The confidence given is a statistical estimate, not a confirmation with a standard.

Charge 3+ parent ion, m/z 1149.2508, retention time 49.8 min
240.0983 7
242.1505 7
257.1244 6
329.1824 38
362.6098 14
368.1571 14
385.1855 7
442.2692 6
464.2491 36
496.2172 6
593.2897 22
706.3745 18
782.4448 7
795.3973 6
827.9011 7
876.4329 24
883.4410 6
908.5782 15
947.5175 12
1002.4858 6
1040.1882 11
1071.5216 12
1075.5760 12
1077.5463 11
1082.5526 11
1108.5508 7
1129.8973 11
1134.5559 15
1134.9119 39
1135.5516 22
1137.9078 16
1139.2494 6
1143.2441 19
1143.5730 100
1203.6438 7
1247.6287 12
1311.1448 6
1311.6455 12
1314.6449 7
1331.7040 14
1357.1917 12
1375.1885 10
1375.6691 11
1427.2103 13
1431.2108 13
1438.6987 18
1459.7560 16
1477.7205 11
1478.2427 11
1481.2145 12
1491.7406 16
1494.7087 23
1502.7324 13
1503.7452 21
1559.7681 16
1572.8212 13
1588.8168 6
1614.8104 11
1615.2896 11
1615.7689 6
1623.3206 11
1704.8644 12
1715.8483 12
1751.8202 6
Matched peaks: no assignments
ID: not identified

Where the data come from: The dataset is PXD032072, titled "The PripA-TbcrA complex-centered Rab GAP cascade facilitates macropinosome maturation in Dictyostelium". The analysed material came from Dictyostelium discoideum. The study identifies the PripA-TbcrA complex acting as a Rab GAP cascade during macropinosome maturation in Dictyostelium. Proteins bound to PripA-GFP were pulled down with anti-GFP beads, separated by SDS-PAGE, and each lane was cut into three slices for LC-MS/MS. For digestion, trypsin was used. Fragmentation by HCD; spectra measured on Q Exactive.